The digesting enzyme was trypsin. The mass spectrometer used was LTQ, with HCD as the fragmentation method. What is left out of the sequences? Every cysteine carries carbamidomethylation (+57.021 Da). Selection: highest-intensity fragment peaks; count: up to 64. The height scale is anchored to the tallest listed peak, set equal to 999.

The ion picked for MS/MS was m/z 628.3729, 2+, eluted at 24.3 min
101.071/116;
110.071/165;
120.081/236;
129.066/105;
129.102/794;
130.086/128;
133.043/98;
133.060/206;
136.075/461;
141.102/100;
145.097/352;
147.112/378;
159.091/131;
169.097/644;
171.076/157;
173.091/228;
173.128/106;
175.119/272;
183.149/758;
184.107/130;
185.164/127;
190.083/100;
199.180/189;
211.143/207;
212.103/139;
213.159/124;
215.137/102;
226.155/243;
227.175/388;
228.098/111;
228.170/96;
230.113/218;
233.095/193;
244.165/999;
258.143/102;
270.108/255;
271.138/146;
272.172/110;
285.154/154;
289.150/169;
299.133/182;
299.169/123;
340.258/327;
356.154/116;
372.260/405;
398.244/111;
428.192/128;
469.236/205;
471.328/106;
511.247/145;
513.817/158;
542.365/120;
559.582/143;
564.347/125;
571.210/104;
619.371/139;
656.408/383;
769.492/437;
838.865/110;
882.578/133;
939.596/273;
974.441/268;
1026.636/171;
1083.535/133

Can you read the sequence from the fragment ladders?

The neutral mass calculated from the precursor m/z 628.3729 and charge 2+ is 1254.731 Da.

Start at 19.018 (water plus a proton) and follow the y series from the C-terminus:
y1 147.112: +128.094 = K
y2 244.165: +97.053 = P
y3 372.260: +128.095 = K
y4 471.328: +99.068 = V
y5 542.365: +71.037 = A
y6 656.408: +114.043 = N
y7 769.492: +113.084 = L/I
y8 882.578: +113.086 = L/I
y9 939.596: +57.018 = G
y10 1026.636: +87.040 = S
How far from the last y ion to MH+? 229.10 = perhaps Q + T (order unknown)

b ladder from the N-terminus, baseline proton = 1.007:
b ion 129.066: +128.059 = perhaps Q, or A + G (order unknown)
b ion 230.113: +101.047 = T

Reading, N- to C-terminus: [128.059 Da]TSGLLNAVKPK (unresolved stretches are given as masses). Leu and Ile weigh the same, so both are written L.

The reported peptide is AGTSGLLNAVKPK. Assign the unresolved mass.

- AG: calculated 128.059, observed 128.059
Peptide mass: 1254.730 Da (calculated).

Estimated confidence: near certain
Annotation:
  101.07 a2
  129.07 b2
  129.10 y1-H2O
  130.09 y1-NH3
  147.11 y1
  212.10 b3-H2O
  226.16 y2-H2O
  230.11 b3
  244.17 y2
  258.14 int(SGL)
  285.15 int(NAV)
  299.13 b4-H2O
  299.17 int(LNA)
  356.15 b5-H2O
  372.26 y3
  469.24 b6-H2O
  471.33 y4
  513.82 y10++
  542.37 y5
  564.35 y11++
  619.37 precursor-H2O++
  656.41 y6
  769.49 y7
  882.58 y8
  939.60 y9
  1026.64 y10